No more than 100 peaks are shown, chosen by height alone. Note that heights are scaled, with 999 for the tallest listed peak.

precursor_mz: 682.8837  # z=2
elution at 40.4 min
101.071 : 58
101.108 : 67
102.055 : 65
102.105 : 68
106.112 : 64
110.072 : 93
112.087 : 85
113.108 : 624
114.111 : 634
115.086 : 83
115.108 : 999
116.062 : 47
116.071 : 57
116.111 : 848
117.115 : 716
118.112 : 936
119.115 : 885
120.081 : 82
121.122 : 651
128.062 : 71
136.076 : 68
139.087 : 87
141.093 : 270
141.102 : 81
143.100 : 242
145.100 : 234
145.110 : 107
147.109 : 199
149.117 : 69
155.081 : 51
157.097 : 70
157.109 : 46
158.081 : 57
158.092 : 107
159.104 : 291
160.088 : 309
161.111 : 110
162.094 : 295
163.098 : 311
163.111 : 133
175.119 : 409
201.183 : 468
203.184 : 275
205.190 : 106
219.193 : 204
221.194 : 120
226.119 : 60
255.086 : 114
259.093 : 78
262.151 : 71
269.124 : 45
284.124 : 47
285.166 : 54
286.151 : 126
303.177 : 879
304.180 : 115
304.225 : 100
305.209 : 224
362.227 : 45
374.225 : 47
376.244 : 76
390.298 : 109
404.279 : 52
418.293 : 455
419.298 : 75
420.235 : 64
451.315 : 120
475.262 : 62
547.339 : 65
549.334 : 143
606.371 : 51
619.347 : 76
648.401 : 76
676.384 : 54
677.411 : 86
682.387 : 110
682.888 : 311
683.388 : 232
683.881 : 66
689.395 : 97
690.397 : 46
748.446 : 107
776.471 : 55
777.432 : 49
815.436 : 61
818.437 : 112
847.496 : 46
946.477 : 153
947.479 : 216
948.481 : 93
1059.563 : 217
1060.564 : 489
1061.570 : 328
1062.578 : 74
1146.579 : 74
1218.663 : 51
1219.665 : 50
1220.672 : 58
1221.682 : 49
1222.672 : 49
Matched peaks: 101.071 imm Q; 102.055 imm E; 112.087 imm R-NH3; 113.108 reporter; 114.111 reporter; 115.108 reporter; 116.111 reporter; 117.115 reporter; 118.112 reporter; 119.115 reporter; 121.122 reporter; 157.109 y1-H2O; 158.092 y1-NH3; 175.119 y1; 390.298 a1; 418.293 b1; 419.298 b1 iso1; 475.262 y4; 547.339 b2; 676.384 b3; 682.888 p²⁺; 683.388 p²⁺ iso1; 689.395 y6; 690.397 y6 iso1; 777.432 b4; 818.437 y7; 947.479 y8; 948.481 y8 iso1
Top hit: (+304.21)-LEETITQAR [0.75]; (+304.21)-LEETITAQR [0.25]
Precursor neutral mass: 1363.753 Da

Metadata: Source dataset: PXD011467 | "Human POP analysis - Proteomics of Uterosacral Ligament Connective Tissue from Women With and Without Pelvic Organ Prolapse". The sample under study is from Homo sapiens. Sample conditions: material: uterosacral ligament connective tissue. Enzyme: trypsin. Acquisition was done on Q Exactive.